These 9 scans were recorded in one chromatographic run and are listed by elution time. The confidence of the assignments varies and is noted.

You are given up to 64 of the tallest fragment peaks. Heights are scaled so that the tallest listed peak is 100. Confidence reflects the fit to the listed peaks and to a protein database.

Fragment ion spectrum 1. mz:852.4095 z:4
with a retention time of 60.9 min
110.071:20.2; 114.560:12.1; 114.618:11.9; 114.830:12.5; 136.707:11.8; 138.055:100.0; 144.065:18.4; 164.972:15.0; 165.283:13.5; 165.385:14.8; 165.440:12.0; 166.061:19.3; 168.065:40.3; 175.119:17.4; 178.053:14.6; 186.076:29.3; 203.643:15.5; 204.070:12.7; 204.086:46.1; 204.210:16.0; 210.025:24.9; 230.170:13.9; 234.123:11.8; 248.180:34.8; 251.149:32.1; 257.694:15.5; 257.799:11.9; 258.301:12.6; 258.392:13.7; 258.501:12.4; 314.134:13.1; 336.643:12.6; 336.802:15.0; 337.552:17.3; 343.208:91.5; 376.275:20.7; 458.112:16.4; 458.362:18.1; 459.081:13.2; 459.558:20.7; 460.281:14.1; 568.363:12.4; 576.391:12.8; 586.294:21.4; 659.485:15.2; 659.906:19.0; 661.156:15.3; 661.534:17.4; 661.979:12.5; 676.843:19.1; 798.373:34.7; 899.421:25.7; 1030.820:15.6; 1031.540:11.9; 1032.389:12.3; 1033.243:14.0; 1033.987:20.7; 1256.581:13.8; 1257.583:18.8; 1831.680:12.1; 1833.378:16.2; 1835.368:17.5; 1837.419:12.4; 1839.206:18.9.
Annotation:
- y3, 343.208
- y7, 798.373
- y8, 899.421
- y5, 586.294
- imm(H), 110.071
- y12+i, 1257.583
- y1, 175.119
- intact tag, 230.170
- y12, 1256.581
Best hit: [TMT6plex]-IHSANSASPEGAPTDAENGISGNVTPDQDPAR at M+2
Match probability: 50%
Other contenders: [TMT6plex]-IHSANSASPEGAPTDAEN[Deamidated]GISGNVTPDQDPAR at M+1 (confidence 5%)
Either deamidation, or the instrument picked a heavier isotope.
Observed mass: 3405.609 Da (M+2 peak)

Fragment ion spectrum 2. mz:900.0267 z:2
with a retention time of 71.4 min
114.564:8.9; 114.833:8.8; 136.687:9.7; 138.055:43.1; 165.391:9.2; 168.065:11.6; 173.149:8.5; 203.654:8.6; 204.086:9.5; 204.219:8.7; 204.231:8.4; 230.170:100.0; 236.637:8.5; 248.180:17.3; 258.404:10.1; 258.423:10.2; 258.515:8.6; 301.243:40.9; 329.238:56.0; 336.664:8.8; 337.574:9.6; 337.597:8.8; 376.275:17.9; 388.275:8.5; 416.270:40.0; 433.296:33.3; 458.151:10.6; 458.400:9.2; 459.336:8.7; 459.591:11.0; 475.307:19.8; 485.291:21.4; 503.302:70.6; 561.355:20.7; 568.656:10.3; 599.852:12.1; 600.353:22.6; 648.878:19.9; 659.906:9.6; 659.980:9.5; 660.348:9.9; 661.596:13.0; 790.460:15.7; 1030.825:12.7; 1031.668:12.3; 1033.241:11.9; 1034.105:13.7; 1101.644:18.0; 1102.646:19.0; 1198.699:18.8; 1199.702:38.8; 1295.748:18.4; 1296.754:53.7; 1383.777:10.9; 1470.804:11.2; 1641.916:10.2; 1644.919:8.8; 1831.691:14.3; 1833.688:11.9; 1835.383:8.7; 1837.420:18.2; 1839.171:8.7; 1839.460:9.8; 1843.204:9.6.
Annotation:
- intact tag, 230.170
- b3, 503.302
- b1, 329.238
- y10+i, 1296.754
- a1, 301.243
- b2, 416.270
- y9+i, 1199.702
- y2, 433.296
- b4, 600.353
- b3-H2O, 485.291
- y3, 561.355
- a3, 475.307
- y8+i, 1102.646
- y9, 1198.699
- y10, 1295.748
- y8, 1101.644
- y1, 376.275
- y5, 790.460
- y9^2, 599.852
- a2, 388.275
Best hit: [TMT6plex]-VSSPPPTITQQGK[TMT6plex] at M+1
Match probability: 99%
Source protein: Tensin-1 (Tns1, E9Q0S6)
Position in protein: 1656-1668
Observed mass: 1798.039 Da (M+1 peak)

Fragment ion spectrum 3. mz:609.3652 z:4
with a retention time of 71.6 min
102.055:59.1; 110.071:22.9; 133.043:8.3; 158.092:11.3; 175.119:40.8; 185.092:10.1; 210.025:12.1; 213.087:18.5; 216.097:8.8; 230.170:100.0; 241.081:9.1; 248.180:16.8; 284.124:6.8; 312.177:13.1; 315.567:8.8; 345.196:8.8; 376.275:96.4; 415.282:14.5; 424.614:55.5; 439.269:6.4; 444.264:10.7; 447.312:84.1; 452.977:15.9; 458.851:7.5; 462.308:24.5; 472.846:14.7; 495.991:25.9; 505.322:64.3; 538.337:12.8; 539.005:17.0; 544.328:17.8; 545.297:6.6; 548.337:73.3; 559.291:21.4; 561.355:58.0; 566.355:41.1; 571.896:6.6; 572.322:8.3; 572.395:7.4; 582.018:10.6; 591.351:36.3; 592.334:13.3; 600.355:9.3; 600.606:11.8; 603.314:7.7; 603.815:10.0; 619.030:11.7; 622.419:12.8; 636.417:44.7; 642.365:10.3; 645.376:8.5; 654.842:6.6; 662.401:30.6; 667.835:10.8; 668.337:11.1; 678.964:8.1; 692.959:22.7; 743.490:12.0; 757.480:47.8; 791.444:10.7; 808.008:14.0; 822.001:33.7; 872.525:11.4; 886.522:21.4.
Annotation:
- intact tag, 230.170
- y1, 376.275
- y2, 447.312
- b8^3, 548.337
- b7^3, 505.322
- imm(E), 102.055
- y3, 561.355
- b5^3, 424.614
- b7^2, 757.480
- b5^2, 636.417
- b9^3, 591.351
- b8^2, 822.001
- y4, 662.401
- b6^3, 462.308
- b6^2, 692.959
- b9^2, 886.522
- y3-NH3, 544.328
- b2^2, 472.846
- y5, 791.444
- b2^3, 315.567
- int TN, 216.097
- y4-NH3, 645.376
- b4^2+i, 572.395
- b4^2, 571.896
Best hit: [TMT6plex]-K[TMT6plex]K[TMT6plex]PTELEEETNAK[TMT6plex] at M+1
Match probability: 99%
Source protein: Golgb1 protein (Golgb1, B2RWW2)
Position in protein: 1455-1467
Observed mass: 2433.432 Da (M+1 peak)

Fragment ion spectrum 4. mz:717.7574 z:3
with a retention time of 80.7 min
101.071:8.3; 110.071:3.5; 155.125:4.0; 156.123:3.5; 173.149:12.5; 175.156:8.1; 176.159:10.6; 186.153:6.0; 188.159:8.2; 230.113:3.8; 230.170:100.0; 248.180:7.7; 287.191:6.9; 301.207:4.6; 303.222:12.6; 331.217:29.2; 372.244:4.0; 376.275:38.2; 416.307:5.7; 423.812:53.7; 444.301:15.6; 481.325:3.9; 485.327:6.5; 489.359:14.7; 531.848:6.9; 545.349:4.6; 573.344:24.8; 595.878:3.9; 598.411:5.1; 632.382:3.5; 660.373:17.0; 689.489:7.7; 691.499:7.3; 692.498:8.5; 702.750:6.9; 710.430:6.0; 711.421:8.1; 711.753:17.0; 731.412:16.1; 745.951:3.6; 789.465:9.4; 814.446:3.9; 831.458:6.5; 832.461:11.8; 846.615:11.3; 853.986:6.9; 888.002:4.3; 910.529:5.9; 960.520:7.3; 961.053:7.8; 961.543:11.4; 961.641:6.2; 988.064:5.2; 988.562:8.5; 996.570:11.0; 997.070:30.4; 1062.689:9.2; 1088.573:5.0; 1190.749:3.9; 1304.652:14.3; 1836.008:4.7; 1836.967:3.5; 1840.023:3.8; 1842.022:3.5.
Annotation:
- intact tag, 230.170
- y3^2, 423.812
- y1, 376.275
- b1, 331.217
- b3, 573.344
- parent-NH3^3, 711.753
- b4, 660.373
- b5, 731.412
- b2, 444.301
- y2, 489.359
- b10, 1304.652
- a1, 303.222
- b6, 832.461
- y3, 846.615
- y10^2, 789.465
- y5, 1062.689
- imm(Q), 101.071
- parent-H2O^3, 711.421
- b7, 960.520
- y11^2, 853.986
- y5^2, 531.848
- b11^2, 831.458
- y4, 961.641
- y8^2, 710.430
- y12^2, 910.529
- a2, 416.307
- b8, 1088.573
- a3, 545.349
- b12^2, 888.002
- y6, 1190.749
- b6-H2O, 814.446
- y4^2, 481.325
- y6^2, 595.878
- int TQ, 230.113
- y9^2, 745.951
- a4, 632.382
Best hit: [TMT6plex]-TIESATQQTDK[TMT6plex]LK[TMT6plex] at M+1
Match probability: 99%
Source protein: Signal recognition particle subunit SRP72 (Srp72, F8VQC1)
Position in protein: 100-112
Observed mass: 2150.250 Da (M+1 peak)

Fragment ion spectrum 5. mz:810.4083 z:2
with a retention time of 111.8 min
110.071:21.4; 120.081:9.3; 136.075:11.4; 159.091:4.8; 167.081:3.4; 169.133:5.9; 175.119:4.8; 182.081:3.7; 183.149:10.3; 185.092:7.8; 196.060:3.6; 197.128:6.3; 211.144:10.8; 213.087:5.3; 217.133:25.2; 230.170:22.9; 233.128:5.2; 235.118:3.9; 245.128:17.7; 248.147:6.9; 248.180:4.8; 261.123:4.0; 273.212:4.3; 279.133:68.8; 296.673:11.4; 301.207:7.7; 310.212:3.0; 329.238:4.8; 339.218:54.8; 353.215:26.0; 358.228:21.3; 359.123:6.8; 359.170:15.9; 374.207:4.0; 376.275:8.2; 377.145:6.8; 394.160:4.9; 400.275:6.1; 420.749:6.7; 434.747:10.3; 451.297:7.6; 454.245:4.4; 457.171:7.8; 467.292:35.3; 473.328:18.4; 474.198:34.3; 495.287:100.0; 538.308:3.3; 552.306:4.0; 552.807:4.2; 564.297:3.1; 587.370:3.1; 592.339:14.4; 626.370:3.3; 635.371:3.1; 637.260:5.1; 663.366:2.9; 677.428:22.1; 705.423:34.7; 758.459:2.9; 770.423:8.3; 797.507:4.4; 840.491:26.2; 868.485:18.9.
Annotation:
- b3, 495.287
- y2, 279.133
- a3, 467.292
- b5, 705.423
- int PFND, 474.198
- a6, 840.491
- int PF-CO, 217.133
- intact tag, 230.170
- a5, 677.428
- imm(H), 110.071
- b2, 358.228
- b6, 868.485
- int PF, 245.128
- int PFN, 359.170
- b4, 592.339
- imm(Y), 136.075
- int PL, 211.144
- int PL-CO, 183.149
- b6^2, 434.747
- imm(F), 120.081
- int DP-CO, 185.092
- b1, 301.207
- int FND, 377.145
- int DP, 213.087
- y5-H2O, 637.260
- y3, 394.160
- a1, 273.212
- int PLY, 374.207
- y2-H2O, 261.123
- int HP, 235.118
- y1, 182.081
Best hit: [TMT6plex]-AGHPLYPFNDPY
Match probability: 99%
Source protein: Aldo-keto reductase family 1 member A1 (Akr1a1, Q9JII6)
Position in protein: 314-325
Observed mass: 1618.802 Da

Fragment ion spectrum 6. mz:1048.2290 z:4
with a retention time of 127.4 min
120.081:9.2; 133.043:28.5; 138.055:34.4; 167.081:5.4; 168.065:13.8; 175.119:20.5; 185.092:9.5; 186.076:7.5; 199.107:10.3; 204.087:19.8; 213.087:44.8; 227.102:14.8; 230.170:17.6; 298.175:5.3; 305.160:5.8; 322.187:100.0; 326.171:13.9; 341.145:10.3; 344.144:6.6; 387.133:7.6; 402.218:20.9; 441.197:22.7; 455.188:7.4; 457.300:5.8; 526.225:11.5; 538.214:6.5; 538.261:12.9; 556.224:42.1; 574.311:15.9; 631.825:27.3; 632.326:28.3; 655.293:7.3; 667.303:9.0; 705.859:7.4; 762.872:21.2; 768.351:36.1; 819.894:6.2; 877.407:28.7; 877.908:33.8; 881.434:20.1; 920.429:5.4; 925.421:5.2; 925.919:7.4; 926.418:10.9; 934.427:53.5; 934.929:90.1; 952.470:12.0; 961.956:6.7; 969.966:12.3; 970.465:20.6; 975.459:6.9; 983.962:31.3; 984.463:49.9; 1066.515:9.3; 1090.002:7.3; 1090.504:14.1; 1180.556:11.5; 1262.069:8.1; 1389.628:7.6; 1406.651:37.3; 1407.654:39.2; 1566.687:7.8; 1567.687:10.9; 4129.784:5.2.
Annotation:
- y2, 322.187
- b12^2+i, 934.929
- b12^2, 934.427
- b13^2+i, 984.463
- int PD, 213.087
- int PDIDD, 556.224
- y12+i, 1407.654
- y12, 1406.651
- y6, 768.351
- b11^2+i, 877.908
- b13^2, 983.962
- b11^2, 877.407
- imm(C(cam)), 133.043
- b7^2+i, 632.326
- b7^2, 631.825
- int PDID, 441.197
- b9^2, 762.872
- b2, 402.218
- y1, 175.119
- y7, 881.434
- intact tag, 230.170
- b6^2, 574.311
- int PE, 227.102
- b15^2+i, 1090.504
- int PDI, 326.171
- y4, 538.261
- y8, 952.470
- y10, 1180.556
- int PENNA, 526.225
- b12-NH3^2+i, 926.418
- y13+i, 1567.687
- int PE-CO, 199.107
- int PEN, 341.145
- int PD-CO, 185.092
- y9, 1066.515
- imm(F), 120.081
- y5, 667.303
- y13, 1566.687
- y12-NH3, 1389.628
- int C[Carbamidomethyl]PE, 387.133
- b12-NH3^2, 925.919
- int PENN, 455.188
- int PDIDDV, 655.293
- b15^2, 1090.002
- int DID, 344.144
- b10^2, 819.894
- y2-NH3, 305.160
- b12-H2O^2, 925.421
Best hit: [TMT6plex]-GDIC[Carbamidomethyl]K[TMT6plex]DDFDNDNVPDIDDVC[Carbamidomethyl]PENNAITETDFR at M+3
Match probability: 98%
Source protein: Thrombospondin-2 (Thbs2, Q03350)
Position in protein: 929-960
Observed mass: 4188.887 Da (M+3 peak)

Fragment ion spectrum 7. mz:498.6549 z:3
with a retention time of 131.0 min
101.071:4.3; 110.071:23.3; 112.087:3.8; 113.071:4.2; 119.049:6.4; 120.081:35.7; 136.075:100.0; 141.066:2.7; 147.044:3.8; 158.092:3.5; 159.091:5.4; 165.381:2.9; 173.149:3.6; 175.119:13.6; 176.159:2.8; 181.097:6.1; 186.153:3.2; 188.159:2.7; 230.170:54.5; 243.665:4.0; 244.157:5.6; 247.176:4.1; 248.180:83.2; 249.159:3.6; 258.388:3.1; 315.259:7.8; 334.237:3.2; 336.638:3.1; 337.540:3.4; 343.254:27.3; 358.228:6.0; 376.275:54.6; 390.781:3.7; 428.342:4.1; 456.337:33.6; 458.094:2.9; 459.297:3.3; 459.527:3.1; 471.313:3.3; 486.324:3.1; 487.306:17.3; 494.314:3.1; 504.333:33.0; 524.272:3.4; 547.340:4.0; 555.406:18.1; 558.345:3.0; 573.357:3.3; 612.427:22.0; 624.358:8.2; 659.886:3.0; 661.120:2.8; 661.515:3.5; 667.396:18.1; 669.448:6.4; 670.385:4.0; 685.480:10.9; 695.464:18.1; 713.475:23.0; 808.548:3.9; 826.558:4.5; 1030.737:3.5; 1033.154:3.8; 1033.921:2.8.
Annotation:
- imm(Y), 136.075
- y1, 376.275
- intact tag, 230.170
- b2, 456.337
- y2, 504.333
- b1, 343.254
- b5, 713.475
- b4, 612.427
- b5-H2O, 695.464
- b3, 555.406
- y3, 667.396
- y2-NH3, 487.306
- a5, 685.480
- a1, 315.259
- y2-NH3^2, 244.157
- b6, 826.558
- imm(Q), 101.071
- a2, 428.342
- b6-H2O, 808.548
- y2-H2O, 486.324
Best hit: [TMT6plex]-LLVGTLYQK[TMT6plex] at M+1
Match probability: 99%
Source protein: Serum paraoxonase/arylesterase 2 (Pon2, Q62086)
Position in protein: 340-348
Observed mass: 1492.943 Da (M+1 peak)

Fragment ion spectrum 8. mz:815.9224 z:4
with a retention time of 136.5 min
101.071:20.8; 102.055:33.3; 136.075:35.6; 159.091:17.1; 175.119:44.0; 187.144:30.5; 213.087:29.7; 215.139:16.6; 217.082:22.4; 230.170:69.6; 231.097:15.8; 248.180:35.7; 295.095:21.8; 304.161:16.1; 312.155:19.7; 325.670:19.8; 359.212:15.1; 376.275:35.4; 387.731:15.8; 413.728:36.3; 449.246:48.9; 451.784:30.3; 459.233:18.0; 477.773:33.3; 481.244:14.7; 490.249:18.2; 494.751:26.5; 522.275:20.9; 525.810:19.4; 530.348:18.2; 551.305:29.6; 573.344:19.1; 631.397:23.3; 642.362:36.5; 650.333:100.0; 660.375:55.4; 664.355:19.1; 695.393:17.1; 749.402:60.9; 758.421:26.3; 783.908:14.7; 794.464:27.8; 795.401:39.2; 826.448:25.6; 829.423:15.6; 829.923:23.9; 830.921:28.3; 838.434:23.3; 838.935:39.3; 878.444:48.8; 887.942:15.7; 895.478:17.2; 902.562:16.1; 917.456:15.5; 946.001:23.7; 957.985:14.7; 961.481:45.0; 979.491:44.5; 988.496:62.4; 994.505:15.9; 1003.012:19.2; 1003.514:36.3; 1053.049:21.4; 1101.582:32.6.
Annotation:
- b3, 650.333
- intact tag, 230.170
- b4, 749.402
- b5, 878.444
- b6-H2O, 961.481
- b6, 979.491
- y1, 175.119
- imm(Y), 136.075
- imm(E), 102.055
- y5^2, 451.784
- b2, 522.275
- imm(Q), 101.071
- y5, 902.562
- b1, 359.212
Best hit: [TMT6plex]-EYQVETIVDTLC[Carbamidomethyl]TNM[Oxidation]LSDK[TMT6plex]EQLR at M+1
Match probability: 90%
Source protein: Cullin-associated NEDD8-dissociated protein 1 (Cand1, Q6ZQ38)
Position in protein: 81-103
Observed mass: 3259.660 Da (M+1 peak)

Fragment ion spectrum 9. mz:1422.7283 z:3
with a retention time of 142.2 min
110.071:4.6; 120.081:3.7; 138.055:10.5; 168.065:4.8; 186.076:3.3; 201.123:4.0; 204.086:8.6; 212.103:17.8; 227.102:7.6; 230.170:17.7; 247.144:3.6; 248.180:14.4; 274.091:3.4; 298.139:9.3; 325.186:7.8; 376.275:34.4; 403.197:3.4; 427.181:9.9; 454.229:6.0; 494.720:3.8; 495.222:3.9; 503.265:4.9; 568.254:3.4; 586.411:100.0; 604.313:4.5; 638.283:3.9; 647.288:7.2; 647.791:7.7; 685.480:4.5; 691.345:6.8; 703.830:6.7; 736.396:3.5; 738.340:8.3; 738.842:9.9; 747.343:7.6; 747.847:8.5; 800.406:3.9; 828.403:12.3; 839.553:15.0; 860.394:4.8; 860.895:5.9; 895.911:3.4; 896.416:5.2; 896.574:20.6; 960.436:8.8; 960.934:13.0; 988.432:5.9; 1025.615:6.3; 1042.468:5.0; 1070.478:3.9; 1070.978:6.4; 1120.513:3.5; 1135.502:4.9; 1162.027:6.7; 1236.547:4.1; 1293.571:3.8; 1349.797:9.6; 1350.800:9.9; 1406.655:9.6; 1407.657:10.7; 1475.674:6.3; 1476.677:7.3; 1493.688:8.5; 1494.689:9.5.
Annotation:
- y3, 586.411
- y1, 376.275
- y7, 896.574
- int PN, 212.103
- intact tag, 230.170
- y6, 839.553
- b16^2+i, 960.934
- b6, 828.403
- b11+i, 1407.657
- int PEAE, 427.181
- b12-H2O^2+i, 738.842
- y11+i, 1350.800
- b11, 1406.655
- y11, 1349.797
- b12+i, 1494.689
- int PEA, 298.139
- b16^2, 960.436
- b12^2+i, 747.847
- b12, 1493.688
- b12-H2O^2, 738.340
- int PNL, 325.186
- b10^2+i, 647.791
- b12^2, 747.343
- int PE, 227.102
- b12-H2O+i, 1476.677
- b10^2, 647.288
- b5, 691.345
- b11^2, 703.830
- b18^2+i, 1070.978
- y8, 1025.615
- b12-H2O, 1475.674
- int PNLE, 454.229
- b7, 988.432
- b14^2+i, 860.895
- b15^2+i, 896.416
- b3, 503.265
- b8, 1135.502
- b14^2, 860.394
- imm(H), 110.071
- y4, 685.480
- b4, 604.313
- b9, 1236.547
- int LS, 201.123
- a6, 800.406
- b7^2+i, 495.222
- b10-H2O^2, 638.283
- b18^2, 1070.478
- b7^2, 494.720
- b10, 1293.571
- imm(F), 120.081
- int VF, 247.144
- b8^2, 568.254
- b15^2, 895.911
Best hit: [TMT6plex]-GSETSHC[Carbamidomethyl]FTGLSPEAEYGVTVFVQTPNLEGPGVPIK[TMT6plex] at M+3
Match probability: 90%
Other contenders: [TMT6plex]-GSETSHC[Carbamidomethyl]FTGLSPEAEYGVTVFVQ[Deamidated]TPNLEGPGVPIK[TMT6plex] at M+2 (confidence 5%)
Either deamidation, or the instrument picked a heavier isotope.
Source protein: Collagen alpha-1(XII) chain (Col12a1, Q60847)
Position in protein: 2254-2289
Observed mass: 4265.163 Da (M+3 peak)

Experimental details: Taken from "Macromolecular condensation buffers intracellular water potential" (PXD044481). The sample material stems from Mus musculus. Recorded for this sample: material: primary lung fibroblasts; tmt channels: control, hypoosmotic, hyperosmotic, low temperature, high temperature (duplicates) mixed in one run. For digestion, trypsin was used. Fragment spectra were generated by HCD and measured on Q Exactive.